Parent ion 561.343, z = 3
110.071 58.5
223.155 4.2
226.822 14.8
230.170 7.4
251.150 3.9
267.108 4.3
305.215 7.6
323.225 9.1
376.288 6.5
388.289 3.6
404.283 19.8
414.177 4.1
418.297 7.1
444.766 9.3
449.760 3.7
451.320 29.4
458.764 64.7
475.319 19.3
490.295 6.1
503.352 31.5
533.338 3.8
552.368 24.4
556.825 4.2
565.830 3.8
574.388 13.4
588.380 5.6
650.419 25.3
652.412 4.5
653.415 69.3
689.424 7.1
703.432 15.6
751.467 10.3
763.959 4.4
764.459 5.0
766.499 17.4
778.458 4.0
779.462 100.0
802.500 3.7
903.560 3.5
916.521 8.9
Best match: [TMTpro]-VVFEHITTK[TMTpro] [99%]
PTMs: a TMTpro tag on the N-terminus and a TMTpro tag on K9
Bond coverage: 8 of 8
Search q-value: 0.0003
Precursor neutral mass: 1681.007 Da
Peak annotations: y1 = 451.32, y2 = 552.37, y3 = 653.42, y4 = 766.50, y5 = 903.56, b1 = 404.28, b2 = 503.35, b3 = 650.42, b4 = 779.46, b5 = 916.52, b5²⁺ = 458.76, b7²⁺ = 565.83, b5-H2O²⁺ = 449.76, b7-H2O²⁺ = 556.83, a1 = 376.29, a4 = 751.47, HI-CO internal = 223.16, HI internal = 251.15, EH internal = 267.11, FEH internal = 414.18, immonium H = 110.07, tag ion = 305.22

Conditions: The proteins had been digested by trypsin. Spectra were acquired on Orbitrap Fusion Lumos.